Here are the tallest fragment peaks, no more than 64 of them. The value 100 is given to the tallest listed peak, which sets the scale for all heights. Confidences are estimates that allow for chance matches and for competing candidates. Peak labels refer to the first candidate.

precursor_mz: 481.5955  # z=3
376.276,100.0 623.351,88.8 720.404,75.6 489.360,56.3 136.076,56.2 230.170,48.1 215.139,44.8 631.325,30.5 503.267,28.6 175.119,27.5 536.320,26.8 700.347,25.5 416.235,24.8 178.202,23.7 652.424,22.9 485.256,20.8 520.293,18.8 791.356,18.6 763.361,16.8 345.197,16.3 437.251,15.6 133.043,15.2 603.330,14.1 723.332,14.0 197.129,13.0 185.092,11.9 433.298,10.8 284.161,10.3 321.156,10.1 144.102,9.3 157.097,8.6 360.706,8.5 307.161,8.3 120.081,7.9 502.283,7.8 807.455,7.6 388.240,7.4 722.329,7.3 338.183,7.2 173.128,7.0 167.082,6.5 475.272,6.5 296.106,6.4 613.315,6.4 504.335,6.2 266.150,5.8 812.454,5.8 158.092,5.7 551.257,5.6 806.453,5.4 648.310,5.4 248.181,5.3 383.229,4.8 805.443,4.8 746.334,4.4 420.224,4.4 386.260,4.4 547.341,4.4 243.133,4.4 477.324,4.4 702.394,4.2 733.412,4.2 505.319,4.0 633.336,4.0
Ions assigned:
mz,ion
376.276,y1
489.360,y2
652.424,y3
812.454,y4
345.197,b1
416.235,b2
503.267,b3
631.325,b4
791.356,b5
485.256,b3-H2O
613.315,b4-H2O
388.240,a2
475.272,a3
603.330,a4
763.361,a5
133.043,imm. C(cam)
136.076,imm. Y
230.170,tag ion
Proposed sequence: [+229.1629]-DASQC[+57.0215]YIK[+229.1629], probability 0.99
Modified residues: a TMT 6/10/11-plex tag on the N-terminus, carbamidomethylation on C5 and a TMT 6/10/11-plex tag on K8
Explained intensity: 45%
Backbone bonds with an ion: 7 of 7
Observed mass: 1441.765 Da
Stretches of unproven order: none

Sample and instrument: Taxon: Mus musculus. Recorded for this sample: run type: fraction series; material: liver; genotype: Hlcs floxed; time: 24 h fasted; tmt mix: eGFP-injected control and iCre-injected Hlcs liver knockout; fraction: 13. Proteolysis: trypsin. Fragmentation by HCD; spectra measured on Orbitrap Fusion Lumos.